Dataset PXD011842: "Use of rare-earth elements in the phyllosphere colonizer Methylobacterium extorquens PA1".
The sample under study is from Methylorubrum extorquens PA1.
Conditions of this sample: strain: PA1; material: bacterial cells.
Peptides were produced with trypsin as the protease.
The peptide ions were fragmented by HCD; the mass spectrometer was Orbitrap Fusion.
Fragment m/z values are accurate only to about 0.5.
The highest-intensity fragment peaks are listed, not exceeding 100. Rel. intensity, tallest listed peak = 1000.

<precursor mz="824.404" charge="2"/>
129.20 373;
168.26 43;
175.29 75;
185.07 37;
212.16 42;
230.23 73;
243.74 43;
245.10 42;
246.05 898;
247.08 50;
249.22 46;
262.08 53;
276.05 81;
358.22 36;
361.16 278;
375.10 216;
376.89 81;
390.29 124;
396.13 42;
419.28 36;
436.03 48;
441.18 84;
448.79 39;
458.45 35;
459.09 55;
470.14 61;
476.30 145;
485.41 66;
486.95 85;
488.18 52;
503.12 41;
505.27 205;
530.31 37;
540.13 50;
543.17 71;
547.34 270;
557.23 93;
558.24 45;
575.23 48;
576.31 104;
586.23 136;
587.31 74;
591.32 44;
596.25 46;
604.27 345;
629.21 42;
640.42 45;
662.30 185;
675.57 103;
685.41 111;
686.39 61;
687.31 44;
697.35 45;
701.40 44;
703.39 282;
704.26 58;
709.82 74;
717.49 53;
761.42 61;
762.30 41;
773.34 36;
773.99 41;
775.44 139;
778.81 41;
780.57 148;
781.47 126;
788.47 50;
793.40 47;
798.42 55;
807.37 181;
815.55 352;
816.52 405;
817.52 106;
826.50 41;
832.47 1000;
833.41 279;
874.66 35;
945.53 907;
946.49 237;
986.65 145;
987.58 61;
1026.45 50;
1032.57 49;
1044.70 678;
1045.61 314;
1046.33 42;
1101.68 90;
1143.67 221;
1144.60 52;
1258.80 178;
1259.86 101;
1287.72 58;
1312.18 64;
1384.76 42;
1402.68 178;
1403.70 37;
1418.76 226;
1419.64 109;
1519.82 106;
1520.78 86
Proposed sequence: KTC(+57.02)DVVIGLDADDAR
Probability correct: 0.99
Other candidates: nothing close
Modified residues: carbamidomethylation on C3
Backbone bonds with an ion: 14 of 14
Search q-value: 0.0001
From protein: Methanol oxidation protein MxaJ (mxaJ, A0A2N9AKP6)
Taxon: Methylorubrum extorquens
Observed mass: 1646.793 Da
Order not shown by the fragments: none
Identified fragments:
175.29: y1
212.16: b2-H2O
230.23: b2
246.05: y2
361.16: y3
390.29: b3
476.30: y4
505.27: b4
530.31: y5-NH3
547.34: y5
576.31: a5
586.23: b5-H2O
604.27: b5
662.30: y6
685.41: b6-H2O
703.39: b6
704.26: b6 isotope
775.44: y7
788.47: a7
798.42: b7-H2O
815.55: precursor-H2O 2+
816.52: b7
817.52: b7 isotope
832.47: y8
833.41: y8 isotope
945.53: y9
946.49: y9 isotope
986.65: b9
987.58: b9 isotope
1044.70: y10
1045.61: y10 isotope
1101.68: b10
1143.67: y11
1144.60: y11 isotope
1258.80: y12
1259.86: y12 isotope
1287.72: b12
1384.76: b13-H2O
1402.68: b13
1403.70: b13 isotope
1418.76: y13
1419.64: y13 isotope
1519.82: y14
1520.78: y14 isotope